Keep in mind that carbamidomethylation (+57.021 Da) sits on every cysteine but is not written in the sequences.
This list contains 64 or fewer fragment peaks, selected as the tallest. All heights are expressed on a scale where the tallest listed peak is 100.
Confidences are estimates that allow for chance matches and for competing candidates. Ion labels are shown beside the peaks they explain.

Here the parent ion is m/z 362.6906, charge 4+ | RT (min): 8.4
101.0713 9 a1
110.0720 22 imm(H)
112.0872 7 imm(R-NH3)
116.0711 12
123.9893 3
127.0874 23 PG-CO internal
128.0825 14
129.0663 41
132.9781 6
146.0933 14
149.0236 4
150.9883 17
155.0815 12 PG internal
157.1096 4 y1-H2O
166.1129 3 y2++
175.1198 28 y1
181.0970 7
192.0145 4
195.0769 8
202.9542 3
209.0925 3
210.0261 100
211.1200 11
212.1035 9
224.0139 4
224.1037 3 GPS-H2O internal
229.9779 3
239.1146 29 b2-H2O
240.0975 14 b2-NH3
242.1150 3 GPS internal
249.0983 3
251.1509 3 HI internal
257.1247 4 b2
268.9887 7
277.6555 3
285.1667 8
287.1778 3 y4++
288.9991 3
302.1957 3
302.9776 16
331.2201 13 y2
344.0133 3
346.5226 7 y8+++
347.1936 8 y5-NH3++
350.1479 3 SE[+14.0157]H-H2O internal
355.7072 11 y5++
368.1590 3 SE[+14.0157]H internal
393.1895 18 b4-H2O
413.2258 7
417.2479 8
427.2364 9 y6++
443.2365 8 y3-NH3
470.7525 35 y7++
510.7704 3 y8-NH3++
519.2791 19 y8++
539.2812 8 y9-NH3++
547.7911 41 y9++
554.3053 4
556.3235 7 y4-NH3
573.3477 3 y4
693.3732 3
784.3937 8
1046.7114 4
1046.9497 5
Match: QQPGPSE[+14.0157]HIERR (very likely, 90%)
Mods: methylation on E7
Calculated mass: 1446.7328 Da
Precursor error: +0.4 ppm
Intensity explained: 51%
Source protein: Vasodilator-stimulated phosphoprotein (VASP, P50552)
Residues: 144-155
Taxon: Homo sapiens

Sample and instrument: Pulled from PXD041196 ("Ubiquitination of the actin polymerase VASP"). Sample organism: Homo sapiens. The digestion used trypsin. MS2 spectra: HCD, acquired on Q Exactive HF.